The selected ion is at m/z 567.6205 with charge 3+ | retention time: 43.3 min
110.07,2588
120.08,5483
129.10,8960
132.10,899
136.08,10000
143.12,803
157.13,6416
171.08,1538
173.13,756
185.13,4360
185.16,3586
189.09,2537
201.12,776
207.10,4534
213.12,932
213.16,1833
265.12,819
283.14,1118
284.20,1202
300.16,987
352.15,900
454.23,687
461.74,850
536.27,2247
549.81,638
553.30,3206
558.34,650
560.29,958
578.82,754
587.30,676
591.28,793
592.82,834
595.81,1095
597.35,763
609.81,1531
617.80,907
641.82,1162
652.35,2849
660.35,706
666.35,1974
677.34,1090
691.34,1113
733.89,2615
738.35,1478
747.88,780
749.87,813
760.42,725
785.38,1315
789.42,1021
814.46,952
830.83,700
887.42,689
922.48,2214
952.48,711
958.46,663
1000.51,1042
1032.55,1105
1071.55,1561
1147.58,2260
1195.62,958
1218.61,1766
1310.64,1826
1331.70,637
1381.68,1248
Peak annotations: 120.08 imm F, 136.08 imm Y, 157.13 a2, 185.13 b2, 189.09 y2-18, 207.10 y2, 300.16 b3, 352.15 y3-18, 536.27 b10^2, 592.82 b11^2, 666.35 b12^2, 747.88 b13^2, 749.87 y13-18^2, 785.38 y14-18^2, 1071.55 b10, 1331.70 b12
Peptide matches: {"IADGSVKREDIFYTS": 0.90}
Calculated monoisotopic mass: 1699.8417 Da
Precursor neutral mass: 1699.840 Da
Residues whose order the peaks leave open: I1-A2, G4-D10, T14-S15

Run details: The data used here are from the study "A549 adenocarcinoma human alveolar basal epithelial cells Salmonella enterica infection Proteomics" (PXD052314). Organisms in this study: Escherichia coli and Homo sapiens. Sample details: strain: A549; material: cells. Which protease was used? None; the peptides were measured undigested. Instrument: Orbitrap Exploris 480 (fragmentation by HCD).